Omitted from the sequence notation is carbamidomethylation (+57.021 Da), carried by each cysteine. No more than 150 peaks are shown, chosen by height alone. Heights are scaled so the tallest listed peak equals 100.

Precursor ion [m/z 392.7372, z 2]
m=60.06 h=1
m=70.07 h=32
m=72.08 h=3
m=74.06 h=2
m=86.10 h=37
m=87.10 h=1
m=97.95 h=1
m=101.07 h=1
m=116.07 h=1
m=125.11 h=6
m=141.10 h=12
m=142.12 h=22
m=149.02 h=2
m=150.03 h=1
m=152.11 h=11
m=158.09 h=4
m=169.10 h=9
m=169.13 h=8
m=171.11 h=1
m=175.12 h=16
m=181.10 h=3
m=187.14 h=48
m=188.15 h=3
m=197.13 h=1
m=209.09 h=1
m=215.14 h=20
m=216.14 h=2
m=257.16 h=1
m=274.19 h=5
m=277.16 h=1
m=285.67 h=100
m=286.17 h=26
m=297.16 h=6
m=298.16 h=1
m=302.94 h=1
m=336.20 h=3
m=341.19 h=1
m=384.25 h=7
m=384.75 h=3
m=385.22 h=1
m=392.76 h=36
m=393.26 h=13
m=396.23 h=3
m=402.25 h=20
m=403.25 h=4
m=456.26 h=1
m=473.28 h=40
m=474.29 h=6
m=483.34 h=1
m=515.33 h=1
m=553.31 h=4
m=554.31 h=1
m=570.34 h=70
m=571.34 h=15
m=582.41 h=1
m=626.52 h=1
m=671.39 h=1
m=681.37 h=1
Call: LTPAQVR
Certainty: 0.99
Mods: none; Formula: C34H61N11O10; Mass error: -0.6 ppm; Explained intensity: 80%; Backbone bonds with an ion: 6 of 6; Protein match: Large ribosomal subunit protein uL11 (rplK, Q0RRT6); Residues: 103-109; Organism: Frankia alni; Residues the ladder does not order: none
Identified fragments: 70.07 (imm(P)); 72.08 (imm(V)); 74.06 (imm(T)); 86.10 (imm(L/I)); 87.10 (imm(L/I) 13C); 101.07 (imm(Q)); 141.10 (int PA-CO); 158.09 (y1-NH3); 169.10 (int PA); 175.12 (y1); 187.14 (a2); 188.15 (a2 13C); 197.13 (b2-H2O); 215.14 (b2); 216.14 (b2 13C); 257.16 (y2-NH3); 274.19 (y2); 277.16 (y5-NH3++); 285.67 (y5++); 286.17 (y5++ 13C); 297.16 (int PAQ); 298.16 (int PAQ 13C); 336.20 (y6++); 385.22 (y3-NH3); 396.23 (int PAQV); 402.25 (y3); 403.25 (y3 13C); 456.26 (y4-NH3); 473.28 (y4); 474.29 (y4 13C); 553.31 (y5-NH3); 554.31 (y5-NH3 13C); 570.34 (y5); 571.34 (y5 13C); 671.39 (y6)

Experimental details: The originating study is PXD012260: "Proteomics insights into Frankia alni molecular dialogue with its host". The sample under study is from Frankia alni ACN14a. Experimental condition: strain: ACN14a. Enzyme used for proteolysis: trypsin. The instrument in this experiment was Q Exactive.